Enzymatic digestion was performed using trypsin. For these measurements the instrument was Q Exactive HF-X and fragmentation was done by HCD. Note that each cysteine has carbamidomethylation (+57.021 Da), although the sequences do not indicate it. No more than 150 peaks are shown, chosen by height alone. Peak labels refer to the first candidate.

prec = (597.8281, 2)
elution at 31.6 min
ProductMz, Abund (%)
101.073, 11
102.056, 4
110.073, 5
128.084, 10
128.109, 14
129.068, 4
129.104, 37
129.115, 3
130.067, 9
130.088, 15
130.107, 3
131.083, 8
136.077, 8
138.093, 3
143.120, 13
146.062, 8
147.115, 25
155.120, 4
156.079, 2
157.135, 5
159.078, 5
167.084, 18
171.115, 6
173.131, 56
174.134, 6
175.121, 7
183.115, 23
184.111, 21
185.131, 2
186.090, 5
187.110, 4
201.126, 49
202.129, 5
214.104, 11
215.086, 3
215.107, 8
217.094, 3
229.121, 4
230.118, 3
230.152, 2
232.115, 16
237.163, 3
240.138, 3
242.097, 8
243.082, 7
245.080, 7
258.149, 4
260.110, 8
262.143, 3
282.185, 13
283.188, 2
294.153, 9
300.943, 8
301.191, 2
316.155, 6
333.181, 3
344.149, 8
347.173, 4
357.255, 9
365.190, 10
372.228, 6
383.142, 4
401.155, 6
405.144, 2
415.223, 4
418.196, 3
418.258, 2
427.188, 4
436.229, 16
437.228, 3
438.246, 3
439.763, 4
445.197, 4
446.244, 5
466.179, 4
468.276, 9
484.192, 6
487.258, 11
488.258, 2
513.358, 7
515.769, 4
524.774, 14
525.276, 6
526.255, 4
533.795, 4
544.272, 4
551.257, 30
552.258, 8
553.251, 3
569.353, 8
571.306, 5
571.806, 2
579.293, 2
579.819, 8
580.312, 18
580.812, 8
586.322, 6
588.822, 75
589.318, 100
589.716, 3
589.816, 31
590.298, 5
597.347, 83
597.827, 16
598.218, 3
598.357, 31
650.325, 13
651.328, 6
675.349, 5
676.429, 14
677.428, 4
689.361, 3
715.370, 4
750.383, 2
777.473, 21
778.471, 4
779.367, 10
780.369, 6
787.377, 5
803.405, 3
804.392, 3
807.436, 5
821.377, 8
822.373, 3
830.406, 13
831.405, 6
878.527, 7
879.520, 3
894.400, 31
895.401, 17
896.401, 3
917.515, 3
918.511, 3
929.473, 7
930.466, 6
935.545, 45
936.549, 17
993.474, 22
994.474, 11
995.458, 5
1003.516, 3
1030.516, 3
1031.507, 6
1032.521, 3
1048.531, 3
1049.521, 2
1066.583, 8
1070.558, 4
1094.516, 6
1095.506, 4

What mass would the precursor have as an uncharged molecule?
It comes to 1193.642 Da, via (m/z − 1.00728) × 2.

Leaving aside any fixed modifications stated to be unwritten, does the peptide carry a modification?
Nope.

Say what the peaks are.
101.073 a(1), 129.104 y(1)-H2O, 129.115 R immonium, 130.088 y(1)-NH3, 136.077 Y immonium, 147.115 y(1), 232.115 a(2), 242.097 b(2)-H2O, 243.082 b(2)-NH3, 260.110 b(2), 357.255 y(3), 401.155 b(4)-NH3, 439.763 y(7)++, 468.276 y(8)++, 513.358 y(4), 515.769 b(9)-H2O++, 524.774 b(9)++, 525.276 b(9)++ M+1, 533.795 y(9)++, 588.822 precursor-H2O++, 589.318 precursor-NH3++, 589.816 precursor-NH3++ M+1, 597.827 precursor++, 676.429 y(5), 677.428 y(5) M+1, 777.473 y(6), 778.471 y(6) M+1, 821.377 b(7)-NH3, 822.373 b(7)-NH3 M+1, 878.527 y(7), 918.511 y(8)-NH3, 935.545 y(8), 936.549 y(8) M+1, 1031.507 b(9)-NH3, 1048.531 b(9), 1066.583 y(9)

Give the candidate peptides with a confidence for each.
  QMGTTYRPLK (confidence 99%)

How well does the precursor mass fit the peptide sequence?
Compared with the calculated m/z (597.8186), the error amounts to +15.9 ppm.

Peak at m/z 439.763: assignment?
The peak at m/z 439.763 is y(7)++: the last 7 residues (TTYRPLK), charge 2+.

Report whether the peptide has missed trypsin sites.
No missed cleavages.